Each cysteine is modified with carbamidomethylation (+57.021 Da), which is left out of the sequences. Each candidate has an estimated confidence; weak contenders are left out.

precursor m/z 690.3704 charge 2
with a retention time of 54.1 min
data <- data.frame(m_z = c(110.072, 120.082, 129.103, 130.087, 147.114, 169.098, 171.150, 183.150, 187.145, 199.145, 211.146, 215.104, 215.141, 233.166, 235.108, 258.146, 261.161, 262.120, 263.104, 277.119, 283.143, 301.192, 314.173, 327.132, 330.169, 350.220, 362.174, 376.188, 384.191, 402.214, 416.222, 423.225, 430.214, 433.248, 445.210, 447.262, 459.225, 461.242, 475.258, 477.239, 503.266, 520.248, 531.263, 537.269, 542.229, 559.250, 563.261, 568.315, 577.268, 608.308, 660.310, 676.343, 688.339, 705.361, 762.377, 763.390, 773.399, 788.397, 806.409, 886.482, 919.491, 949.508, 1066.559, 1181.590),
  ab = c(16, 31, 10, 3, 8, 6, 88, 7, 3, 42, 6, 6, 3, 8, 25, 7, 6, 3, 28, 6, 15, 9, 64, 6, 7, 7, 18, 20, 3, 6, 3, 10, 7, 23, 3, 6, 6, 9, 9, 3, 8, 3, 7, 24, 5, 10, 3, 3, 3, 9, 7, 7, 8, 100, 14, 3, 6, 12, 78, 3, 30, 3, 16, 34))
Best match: VVDFITPANFEK (high)
Modified residues: none
Chemical formula: C65H98N14O19
Precursor mass error: +9.4 ppm
Bond coverage: 9 of 11
Source protein: Zinc finger and BTB domain-containing protein 39 (ZBTB39, O15060)
Residues: 71-82
Taxon: Homo sapiens
Marked peaks: 147.11 y1+, 423.23 y3+, 537.27 y4+, 608.31 y5+, 705.36 y6+, 806.41 y7+, 919.49 y8+, 1066.56 y9+, 1181.59 y10+, 199.15 b2+, 314.17 b3+, 461.24 b4+, 129.10 y1-H2O+, 130.09 y1-NH3+, 258.15 y2-H2O+, 520.25 y4-NH3+, 688.34 y6-NH3+, 788.40 y7-H2O+, 171.15 a2+, 433.25 a4+, 169.10 int. PA, 187.15 int. IT-CO, 215.10 int. VD, 215.14 int. IT, 233.17 int. FI-CO, 235.11 int. DF-CO, 261.16 int. FI, 262.12 int. NF, 263.10 int. DF, 277.12 int. FE, 283.14 int. PAN, 362.17 int. VDF, 376.19 int. DFI, 384.19 int. TPAN, 430.21 int. PANF, 475.26 int. VDFI, 477.24 int. DFIT, 120.08 immonium F

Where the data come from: Source organism: Homo sapiens. Fragmentation | HCD.